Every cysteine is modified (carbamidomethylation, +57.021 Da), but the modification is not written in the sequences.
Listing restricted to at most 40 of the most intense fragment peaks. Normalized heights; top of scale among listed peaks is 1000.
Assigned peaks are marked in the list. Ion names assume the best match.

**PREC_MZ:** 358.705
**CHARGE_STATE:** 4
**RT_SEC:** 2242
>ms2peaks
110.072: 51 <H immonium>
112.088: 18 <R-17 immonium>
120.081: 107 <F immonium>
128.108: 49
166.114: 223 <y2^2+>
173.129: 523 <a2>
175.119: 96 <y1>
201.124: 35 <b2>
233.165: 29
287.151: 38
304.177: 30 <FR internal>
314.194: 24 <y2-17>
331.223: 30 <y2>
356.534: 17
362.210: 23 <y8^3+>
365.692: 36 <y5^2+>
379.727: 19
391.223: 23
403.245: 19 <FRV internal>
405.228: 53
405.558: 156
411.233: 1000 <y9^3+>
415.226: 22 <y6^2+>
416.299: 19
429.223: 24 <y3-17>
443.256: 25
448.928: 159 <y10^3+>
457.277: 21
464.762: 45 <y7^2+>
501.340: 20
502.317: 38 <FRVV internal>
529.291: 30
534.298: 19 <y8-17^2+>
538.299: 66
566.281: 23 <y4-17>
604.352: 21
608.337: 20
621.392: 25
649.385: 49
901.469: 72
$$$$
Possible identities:
1. SIFRVVFHDRR (prob. 99%)
Modified residues: none | Intensity explained: 77% | Protein: Alpha-globin transcription factor CP2 (TFCP2, Q12800) | Protein positions: 118-128 | Neutral mass: 1430.791 Da

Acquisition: Sample organism: Homo sapiens. Protein digestion was performed with trypsin. The experiment used HCD for fragmentation.